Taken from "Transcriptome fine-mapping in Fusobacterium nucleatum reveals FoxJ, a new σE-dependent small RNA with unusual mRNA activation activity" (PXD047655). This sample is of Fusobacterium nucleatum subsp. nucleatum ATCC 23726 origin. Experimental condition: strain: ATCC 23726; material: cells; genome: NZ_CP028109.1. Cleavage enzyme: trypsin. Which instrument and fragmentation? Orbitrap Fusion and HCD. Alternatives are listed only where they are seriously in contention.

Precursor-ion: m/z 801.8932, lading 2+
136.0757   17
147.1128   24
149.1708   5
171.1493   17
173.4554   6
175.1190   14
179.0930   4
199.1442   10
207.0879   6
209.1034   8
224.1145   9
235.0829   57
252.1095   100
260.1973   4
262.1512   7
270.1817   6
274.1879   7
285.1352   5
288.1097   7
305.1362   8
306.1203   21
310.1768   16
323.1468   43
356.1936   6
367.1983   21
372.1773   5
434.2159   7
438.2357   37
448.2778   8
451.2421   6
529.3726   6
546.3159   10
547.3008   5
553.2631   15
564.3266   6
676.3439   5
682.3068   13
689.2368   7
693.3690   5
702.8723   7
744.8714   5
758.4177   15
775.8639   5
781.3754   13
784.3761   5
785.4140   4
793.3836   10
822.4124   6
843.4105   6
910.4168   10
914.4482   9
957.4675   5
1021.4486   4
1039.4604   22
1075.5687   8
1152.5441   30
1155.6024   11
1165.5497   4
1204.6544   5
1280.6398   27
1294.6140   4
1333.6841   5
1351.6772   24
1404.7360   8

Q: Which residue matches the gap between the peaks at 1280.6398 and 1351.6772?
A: The gap amounts to 71.0374; the matching residue is alanine (A) at residue mass 71.0371.

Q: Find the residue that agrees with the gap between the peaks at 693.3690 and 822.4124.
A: Measured gap 129.0434 versus residue mass 129.0426: a match to glutamate (E).

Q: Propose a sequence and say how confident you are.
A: NHAKLEEVEDAGYK 99%

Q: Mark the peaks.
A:
- 136.0757: immonium Y
- 147.1128: y1
- 209.1034: internal-HA
- 224.1145: a2
- 235.0829: b2-NH3
- 252.1095: b2
- 305.1362: b3-H2O
- 306.1203: b3-NH3
- 310.1768: y2
- 323.1468: b3
- 367.1983: y3
- 372.1773: internal-LEE
- 434.2159: b4-NH3
- 438.2357: y4
- 451.2421: b4
- 546.3159: b5-H2O
- 547.3008: b5-NH3
- 553.2631: y5
- 564.3266: b5
- 676.3439: y12^2
- 682.3068: y6
- 693.3690: b6
- 744.8714: y13^2
- 781.3754: y7
- 793.3836: parent-NH3^2
- 822.4124: b7
- 910.4168: y8
- 1021.4486: y9-H2O
- 1039.4604: y9
- 1152.5441: y10
- 1165.5497: b10
- 1280.6398: y11
- 1351.6772: y12

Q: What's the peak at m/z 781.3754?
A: Assignment for m/z 781.3754: y7, i.e. the last 7 residues (VEDAGYK), charge 1+.

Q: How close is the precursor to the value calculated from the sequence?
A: Expected m/z 801.8916; deviation +2.1 ppm.

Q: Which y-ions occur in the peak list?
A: y1, y2, y3, y4, y5, y6, y7, y8, y9, y10, y11, y12 and y13.

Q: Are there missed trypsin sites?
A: It contains 1, located after K4.